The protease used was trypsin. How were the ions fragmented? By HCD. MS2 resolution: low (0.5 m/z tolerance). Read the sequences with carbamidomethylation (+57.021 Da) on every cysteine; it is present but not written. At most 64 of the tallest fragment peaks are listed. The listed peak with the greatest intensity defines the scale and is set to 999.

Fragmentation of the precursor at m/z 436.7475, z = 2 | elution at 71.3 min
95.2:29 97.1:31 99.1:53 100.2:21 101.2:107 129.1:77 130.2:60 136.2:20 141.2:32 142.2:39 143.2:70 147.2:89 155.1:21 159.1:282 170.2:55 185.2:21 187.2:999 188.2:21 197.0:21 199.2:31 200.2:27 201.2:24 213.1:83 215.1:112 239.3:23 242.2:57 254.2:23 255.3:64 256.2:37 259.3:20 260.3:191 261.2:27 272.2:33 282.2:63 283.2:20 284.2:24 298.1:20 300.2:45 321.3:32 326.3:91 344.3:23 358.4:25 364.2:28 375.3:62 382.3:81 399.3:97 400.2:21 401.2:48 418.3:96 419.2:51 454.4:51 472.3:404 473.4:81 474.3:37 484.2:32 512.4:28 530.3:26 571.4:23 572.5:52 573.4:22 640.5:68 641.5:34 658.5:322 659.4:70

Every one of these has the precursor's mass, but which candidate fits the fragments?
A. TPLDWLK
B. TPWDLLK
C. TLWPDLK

Answer: C
Matched b and y ions stand at 3 for A, 3 for B and 7 for C.

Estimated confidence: firm
Peak labels: 147.2 = y1; 260.3 = y2; 375.3 = y3; 472.3 = y4; 658.5 = y5; 215.1 = b2; 401.2 = b3; 129.1 = y1-H2O; 454.4 = y4-H2O; 640.5 = y5-H2O; 187.2 = a2; 159.1 = W immonium; 473.4 = y4 13C; 641.5 = y5-H2O 13C; 659.4 = y5 13C